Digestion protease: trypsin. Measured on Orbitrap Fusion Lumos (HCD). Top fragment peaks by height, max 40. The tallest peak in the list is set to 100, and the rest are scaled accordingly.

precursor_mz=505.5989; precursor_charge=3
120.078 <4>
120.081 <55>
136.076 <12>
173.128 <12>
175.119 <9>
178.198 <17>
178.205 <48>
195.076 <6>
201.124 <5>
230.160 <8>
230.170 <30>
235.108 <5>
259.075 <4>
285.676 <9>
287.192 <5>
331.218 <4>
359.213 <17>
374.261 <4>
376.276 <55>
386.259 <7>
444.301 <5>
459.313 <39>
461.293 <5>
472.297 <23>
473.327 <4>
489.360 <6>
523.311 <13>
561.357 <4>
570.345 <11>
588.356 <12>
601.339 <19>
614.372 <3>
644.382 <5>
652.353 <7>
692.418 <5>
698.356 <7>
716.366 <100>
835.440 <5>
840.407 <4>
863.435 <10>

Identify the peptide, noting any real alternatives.
  [TMT6plex]-ELEDFEM[Oxidation]K[TMT6plex]: almost certain

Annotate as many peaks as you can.
716.366,b4
120.081,immonium F
376.276,y1
459.313,y2-CH4SO
230.170,whole tag
472.297,b2
601.339,b3
359.213,b1
523.311,y2
588.356,y3-CH4SO
863.435,b5
698.356,b4-H2O
652.353,y3
835.440,a5
444.301,a2
331.218,a1

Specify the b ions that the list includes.
b1, b2, b3, b4 and b5.

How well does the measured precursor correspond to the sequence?
Since the calculated m/z is 505.5986, the error works out to +0.6 ppm.